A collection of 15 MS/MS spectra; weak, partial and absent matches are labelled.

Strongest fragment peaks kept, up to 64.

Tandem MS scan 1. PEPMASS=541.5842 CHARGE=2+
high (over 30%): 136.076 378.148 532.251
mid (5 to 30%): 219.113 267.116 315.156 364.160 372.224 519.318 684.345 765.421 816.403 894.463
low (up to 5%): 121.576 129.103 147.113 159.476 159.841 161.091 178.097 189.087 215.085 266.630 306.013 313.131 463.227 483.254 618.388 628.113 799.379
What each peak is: no ion series assigned
Top hit: no peptide assigned

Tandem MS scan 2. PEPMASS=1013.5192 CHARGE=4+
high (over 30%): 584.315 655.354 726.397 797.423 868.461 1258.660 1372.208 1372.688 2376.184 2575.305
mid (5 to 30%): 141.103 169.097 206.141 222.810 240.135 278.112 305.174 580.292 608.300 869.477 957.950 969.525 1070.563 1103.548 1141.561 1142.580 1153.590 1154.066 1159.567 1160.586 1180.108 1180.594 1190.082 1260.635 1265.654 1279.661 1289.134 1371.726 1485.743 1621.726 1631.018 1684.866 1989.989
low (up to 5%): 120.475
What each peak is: 584.315 is y5, 655.354 is y6 +A, 726.397 is y7 +A, 797.423 is y8 +A, 868.461 is y9 +A, 969.525 is y10 +T, 1070.563 is y11 +T, 1159.567 is b10, 580.292 is b10(2+), 1258.660 is b11 +V, 1684.866 is b15, 2376.184 is b22, 1260.635 is b38(3+), 1141.561 is b10-H2O, 141.103 is internal-PA-CO, 169.097 is internal-PA, 240.135 is internal-APA
Top hit: (+42.01)-STTMRPTLQTVPESLPADHVTAPTPAPAATTAAAAPSQPR
Confidence in the match: strong, 90%
Protein's organism: Trichoplusia ni

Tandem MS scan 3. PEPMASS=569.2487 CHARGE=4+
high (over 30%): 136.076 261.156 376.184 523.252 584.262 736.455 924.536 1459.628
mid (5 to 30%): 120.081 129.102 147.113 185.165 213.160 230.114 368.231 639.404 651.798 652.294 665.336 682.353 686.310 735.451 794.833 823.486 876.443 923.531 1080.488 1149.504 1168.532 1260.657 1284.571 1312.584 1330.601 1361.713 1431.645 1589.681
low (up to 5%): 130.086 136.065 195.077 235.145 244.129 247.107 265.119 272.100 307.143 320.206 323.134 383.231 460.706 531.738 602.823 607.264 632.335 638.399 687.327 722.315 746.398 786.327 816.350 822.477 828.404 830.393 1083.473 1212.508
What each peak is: no ion series assigned
Top hit: unidentified

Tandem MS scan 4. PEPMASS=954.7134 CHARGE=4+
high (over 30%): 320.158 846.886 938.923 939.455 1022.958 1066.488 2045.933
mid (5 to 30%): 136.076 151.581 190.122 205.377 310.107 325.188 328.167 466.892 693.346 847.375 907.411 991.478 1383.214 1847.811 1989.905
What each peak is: 846.886 is y17(2+), 938.923 is y19(2+) +PS, 1022.958 is y21(2+) +PA, 1066.488 is y22(2+) +S, 320.158 is b3 +VGY, 325.188 is internal-PVQ, 136.076 is imm Y
Top hit: VGYLPVQTVLEGDALESPAPSPQHGAGAALGGDDM(+15.99)HSR
Confidence in the match: weak, 60%

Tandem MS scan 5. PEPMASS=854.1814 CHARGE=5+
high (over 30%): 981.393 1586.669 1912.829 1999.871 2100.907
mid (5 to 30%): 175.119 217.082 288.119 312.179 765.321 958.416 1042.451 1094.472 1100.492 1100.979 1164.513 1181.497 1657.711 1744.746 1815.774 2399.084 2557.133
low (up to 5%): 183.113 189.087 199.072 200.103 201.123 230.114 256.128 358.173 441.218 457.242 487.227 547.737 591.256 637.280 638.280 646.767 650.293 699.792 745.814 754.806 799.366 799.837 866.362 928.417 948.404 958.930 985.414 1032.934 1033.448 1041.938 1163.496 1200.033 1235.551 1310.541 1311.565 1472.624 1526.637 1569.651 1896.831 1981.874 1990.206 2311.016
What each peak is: 175.119 is y1 +R, 312.179 is y2 +H, 441.218 is y3 +E, 799.366 is y6 +SRD, 928.417 is y7 +E, 637.280 is y10(2+) +TED, 1586.669 is y13 +PSE, 1657.711 is y14 +A, 1744.746 is y15 +S, 1815.774 is y16 +A, 1912.829 is y17 +P, 638.280 is y17(3+), 1999.871 is y18 +S, 2100.907 is y19 +T, 1100.492 is y20(2+) +V, 1164.513 is y21(2+) +Q, 2399.084 is y22 +A, 1200.033 is y22(2+), 1235.551 is y23(2+) +A, 2557.133 is y24 +S, 487.227 is b4, 650.293 is b5 +Y, 765.321 is b6 +D, 866.362 is b7 +T, 981.393 is b8 +D, 1094.472 is b9 +L, 547.737 is b9(2+), 1181.497 is b10 +S, 591.256 is b10(2+), 1310.541 is b11 +E, 1526.637 is b13 +SE, 1569.651 is y13-NH3, 948.404 is y17-NH3(2+), 1981.874 is y18-H2O, 1041.938 is y19-H2O(2+), 1042.451 is y19-NH3(2+), 2311.016 is y21-NH3, 1163.496 is b10-H2O, 646.767 is b11-H2O(2+), 754.806 is b13-H2O(2+), 183.113 is internal-LS-H2O, 189.087 is internal-TS, 199.072 is internal-DT-H2O, 200.103 is internal-AQ, 201.123 is internal-LS, 217.082 is internal-DT, 230.114 is internal-SAA, 256.128 is internal-SPA, 288.119 is internal-SEA, 358.173 is internal-SAAQ
Top hit: QRSDYDTDLSESEAISAAQVTSPASAPSETEDESRDEHR
Confidence in the match: strong, 95%
Protein's organism: Trichoplusia ni

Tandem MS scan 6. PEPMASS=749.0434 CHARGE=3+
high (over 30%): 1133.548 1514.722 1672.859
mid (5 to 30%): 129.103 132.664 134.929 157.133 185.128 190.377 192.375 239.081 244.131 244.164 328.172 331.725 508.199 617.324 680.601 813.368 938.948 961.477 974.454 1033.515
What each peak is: 1514.722 is y14, 938.948 is y17(2+) +YAQ, 974.454 is y18(2+) +A, 185.128 is b2 +AL, 813.368 is y15-NH3(2+), 157.133 is a2
Top hit: ALLAYAQPIADDANDGDSIRR
Confidence in the match: weak, 60%

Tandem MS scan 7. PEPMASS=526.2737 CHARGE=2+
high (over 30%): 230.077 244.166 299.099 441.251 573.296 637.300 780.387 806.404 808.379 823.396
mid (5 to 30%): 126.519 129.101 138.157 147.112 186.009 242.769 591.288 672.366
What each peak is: no ion series assigned
Top hit: no peptide assigned

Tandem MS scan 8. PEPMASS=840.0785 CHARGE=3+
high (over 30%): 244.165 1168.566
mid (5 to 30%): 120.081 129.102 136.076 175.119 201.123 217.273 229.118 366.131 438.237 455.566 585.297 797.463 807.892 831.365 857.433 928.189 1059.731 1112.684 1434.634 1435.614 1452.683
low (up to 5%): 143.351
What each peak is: no ion series assigned
Top hit: no reliable match

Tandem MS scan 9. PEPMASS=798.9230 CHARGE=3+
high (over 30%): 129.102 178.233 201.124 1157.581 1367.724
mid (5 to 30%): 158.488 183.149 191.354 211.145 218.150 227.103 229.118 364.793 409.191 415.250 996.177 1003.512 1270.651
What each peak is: no ion series assigned
Top hit: unassigned

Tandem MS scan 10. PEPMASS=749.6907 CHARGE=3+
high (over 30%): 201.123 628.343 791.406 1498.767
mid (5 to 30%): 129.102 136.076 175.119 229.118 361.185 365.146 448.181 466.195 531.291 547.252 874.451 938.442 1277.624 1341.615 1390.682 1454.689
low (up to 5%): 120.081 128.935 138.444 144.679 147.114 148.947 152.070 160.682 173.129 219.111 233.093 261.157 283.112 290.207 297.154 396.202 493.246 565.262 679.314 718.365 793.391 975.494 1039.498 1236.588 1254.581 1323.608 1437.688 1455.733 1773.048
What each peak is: no ion series assigned
Top hit: none found

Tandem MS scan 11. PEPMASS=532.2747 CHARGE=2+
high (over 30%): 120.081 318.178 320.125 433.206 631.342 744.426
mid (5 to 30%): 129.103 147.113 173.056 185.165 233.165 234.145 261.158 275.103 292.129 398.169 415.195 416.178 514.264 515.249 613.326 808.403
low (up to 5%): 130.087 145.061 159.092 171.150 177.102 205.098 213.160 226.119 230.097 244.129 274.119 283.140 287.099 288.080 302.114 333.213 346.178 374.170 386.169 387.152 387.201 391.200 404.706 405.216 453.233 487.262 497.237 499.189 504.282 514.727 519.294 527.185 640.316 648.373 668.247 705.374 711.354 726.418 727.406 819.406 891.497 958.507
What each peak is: no ion series assigned
Top hit: unassigned

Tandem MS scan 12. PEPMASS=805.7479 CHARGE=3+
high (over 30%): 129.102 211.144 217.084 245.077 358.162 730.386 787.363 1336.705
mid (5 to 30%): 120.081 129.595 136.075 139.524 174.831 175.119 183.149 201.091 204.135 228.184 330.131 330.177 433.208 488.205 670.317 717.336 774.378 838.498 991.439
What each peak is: no ion series assigned
Top hit: no peptide assigned

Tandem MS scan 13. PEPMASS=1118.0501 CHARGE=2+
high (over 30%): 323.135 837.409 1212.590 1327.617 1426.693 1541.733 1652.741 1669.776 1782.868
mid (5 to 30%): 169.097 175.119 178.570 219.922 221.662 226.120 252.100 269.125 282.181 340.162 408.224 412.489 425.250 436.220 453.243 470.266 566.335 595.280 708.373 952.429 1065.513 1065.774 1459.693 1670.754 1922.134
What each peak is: no ion series assigned
Top hit: no reliable match

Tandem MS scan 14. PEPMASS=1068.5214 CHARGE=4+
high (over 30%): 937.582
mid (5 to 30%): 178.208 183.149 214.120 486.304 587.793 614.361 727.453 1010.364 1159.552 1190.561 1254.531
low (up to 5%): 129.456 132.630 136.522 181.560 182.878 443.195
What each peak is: 486.304 is y4, 614.361 is y5 +Q, 727.453 is y6 +I, 937.582 is y8 +PL, 1159.552 is b21(2+)
Top hit: NTLGNKPMFIDTAVAEKDEQDENNTVDNTEPLIQPTLR
Confidence in the match: weak, 60%

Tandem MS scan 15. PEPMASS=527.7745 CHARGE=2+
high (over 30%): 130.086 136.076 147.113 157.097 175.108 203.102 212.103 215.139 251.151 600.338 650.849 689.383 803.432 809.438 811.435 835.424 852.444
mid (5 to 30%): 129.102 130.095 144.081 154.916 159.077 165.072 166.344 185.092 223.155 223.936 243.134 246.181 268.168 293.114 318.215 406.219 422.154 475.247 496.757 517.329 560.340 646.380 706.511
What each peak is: no ion series assigned
Top hit: unidentified

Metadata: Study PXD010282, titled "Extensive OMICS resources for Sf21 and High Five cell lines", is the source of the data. Species listed for the study: Spodoptera frugiperda and Trichoplusia ni. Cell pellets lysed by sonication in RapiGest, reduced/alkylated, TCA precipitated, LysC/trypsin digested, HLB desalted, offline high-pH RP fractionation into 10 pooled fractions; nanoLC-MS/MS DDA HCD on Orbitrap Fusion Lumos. Proteins were proteolysed with trypsin. Peaks come from MaxQuant's processed lists, in which most multiply charged fragments are given as 1+.